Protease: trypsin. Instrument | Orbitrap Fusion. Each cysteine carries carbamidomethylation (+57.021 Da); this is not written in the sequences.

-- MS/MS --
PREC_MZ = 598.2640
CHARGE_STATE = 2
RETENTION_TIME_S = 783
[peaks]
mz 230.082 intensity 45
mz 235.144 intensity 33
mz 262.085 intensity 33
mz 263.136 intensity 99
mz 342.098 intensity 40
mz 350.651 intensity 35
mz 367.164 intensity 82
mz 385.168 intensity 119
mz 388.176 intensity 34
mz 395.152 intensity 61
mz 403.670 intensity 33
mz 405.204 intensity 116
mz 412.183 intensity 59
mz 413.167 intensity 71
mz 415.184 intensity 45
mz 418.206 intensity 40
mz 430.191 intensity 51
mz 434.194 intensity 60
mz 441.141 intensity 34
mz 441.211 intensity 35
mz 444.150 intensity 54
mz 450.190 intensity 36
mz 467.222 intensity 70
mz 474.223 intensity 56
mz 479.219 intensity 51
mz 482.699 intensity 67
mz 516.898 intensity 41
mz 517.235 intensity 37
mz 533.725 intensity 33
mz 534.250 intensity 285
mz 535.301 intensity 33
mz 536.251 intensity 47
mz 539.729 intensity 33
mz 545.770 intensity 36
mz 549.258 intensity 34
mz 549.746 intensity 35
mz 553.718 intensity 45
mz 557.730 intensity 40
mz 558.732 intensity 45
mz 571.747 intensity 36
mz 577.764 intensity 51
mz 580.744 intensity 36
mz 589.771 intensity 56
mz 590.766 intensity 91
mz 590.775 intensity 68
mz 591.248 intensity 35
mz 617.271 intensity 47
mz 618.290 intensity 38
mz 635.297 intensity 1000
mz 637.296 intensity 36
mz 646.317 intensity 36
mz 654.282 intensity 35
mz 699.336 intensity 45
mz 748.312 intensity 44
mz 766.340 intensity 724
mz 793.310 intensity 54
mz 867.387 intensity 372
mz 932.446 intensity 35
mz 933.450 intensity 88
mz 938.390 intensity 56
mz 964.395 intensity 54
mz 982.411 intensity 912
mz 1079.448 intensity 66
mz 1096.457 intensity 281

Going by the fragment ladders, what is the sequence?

Precursor neutral mass is 1194.513 Da (m/z 598.2640, charge state 2+).

y ladder (C-terminus first), start = water + proton (19.018):
y 405.204: +386.186 = a gap (residues unknown)
y 534.250: +129.046 = E
y 635.297: +101.047 = T
y 766.340: +131.043 = M
y 867.387: +101.047 = T
y 982.411: +115.024 = D
y 1096.457: +114.046 = N
Whole peptide (MH+) minus the last y ion: 99.06 = V

These singly charged ions give only part of the sequence: VNDTMTE{386.186}.

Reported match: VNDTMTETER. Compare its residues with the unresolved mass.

Gap 386.186 -> TER (386.191)
Total: 1194.519 Da calculated, 1194.513 Da from the precursor.

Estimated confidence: confident
Peak assignments: 388.18 y(3)-NH3, 405.20 y(3), 412.18 b(4)-H2O, 413.17 b(4)-NH3, 430.19 b(4), 434.19 y(7)(2+), 482.70 y(8)-H2O(2+), 534.25 y(4), 539.73 y(9)-H2O(2+), 635.30 y(5), 766.34 y(6), 867.39 y(7), 964.40 y(8)-H2O, 982.41 y(8), 1096.46 y(9)